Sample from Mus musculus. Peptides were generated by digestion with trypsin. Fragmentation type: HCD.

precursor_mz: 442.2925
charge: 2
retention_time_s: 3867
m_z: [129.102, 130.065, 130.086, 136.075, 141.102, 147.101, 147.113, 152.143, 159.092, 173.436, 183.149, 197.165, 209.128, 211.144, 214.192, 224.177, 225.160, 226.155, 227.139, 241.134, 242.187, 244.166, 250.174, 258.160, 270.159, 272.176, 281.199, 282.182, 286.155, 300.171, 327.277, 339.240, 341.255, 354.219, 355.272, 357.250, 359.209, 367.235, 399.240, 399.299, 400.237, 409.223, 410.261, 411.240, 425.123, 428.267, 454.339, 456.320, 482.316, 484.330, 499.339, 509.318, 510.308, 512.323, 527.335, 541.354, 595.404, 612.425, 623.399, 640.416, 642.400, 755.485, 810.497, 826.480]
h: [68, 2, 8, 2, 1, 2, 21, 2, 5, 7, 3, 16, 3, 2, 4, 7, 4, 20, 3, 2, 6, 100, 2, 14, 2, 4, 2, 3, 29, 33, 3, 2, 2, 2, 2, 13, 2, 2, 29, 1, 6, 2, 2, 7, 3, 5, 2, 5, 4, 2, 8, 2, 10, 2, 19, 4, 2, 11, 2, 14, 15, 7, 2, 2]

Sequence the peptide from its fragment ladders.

Precursor m/z 442.2925 at 2+ works out to 882.570 Da neutral mass.

y ladder as read from the C-terminus, with water plus a proton (19.018) as the base:
y1 147.113: +128.095 = K
y2 244.166: +97.053 = P
y3 357.250: +113.084 = L/I
y4 456.320: +99.070 = V
y5 642.400: +186.080 = W
y6 755.485: +113.085 = L/I
From the last y ion to the whole peptide (MH+): 128.09 = K

b ions: N-terminus first, starting mass one proton (1.007):
b2 242.187: +241.180 = possibly K + L/I
b3 428.267: +186.080 = W
b4 527.335: +99.068 = V
b5 640.416: +113.081 = L/I
Gap between the last b ion and the whole peptide (MH+, less water): 225.15 = possibly K + P

Assigned peptide KLWVIPK, theoretical mass 882.569 Da. Caveat: nothing in these steps tells L from I.

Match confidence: 0.99
Peak identities: 129.102 y1-H2O; 130.086 y1-NH3; 147.113 y1; 159.092 immonium W; 183.149 internal IP-CO; 211.144 internal IP; 214.192 a2; 224.177 b2-H2O; 225.160 b2-NH3; 226.155 y2-H2O; 227.139 y2-NH3; 242.187 b2; 244.166 y2; 258.160 internal WV-CO; 272.176 internal LW-CO; 286.155 internal WV; 300.171 internal LW; 339.240 y3-H2O; 357.250 y3; 399.240 internal LWV; 411.240 b3-NH3; 428.267 b3; 456.320 y4; 499.339 a4; 510.308 b4-NH3; 512.323 internal LWVI; 527.335 b4; 612.425 a5; 623.399 b5-NH3; 640.416 b5; 642.400 y5; 755.485 y6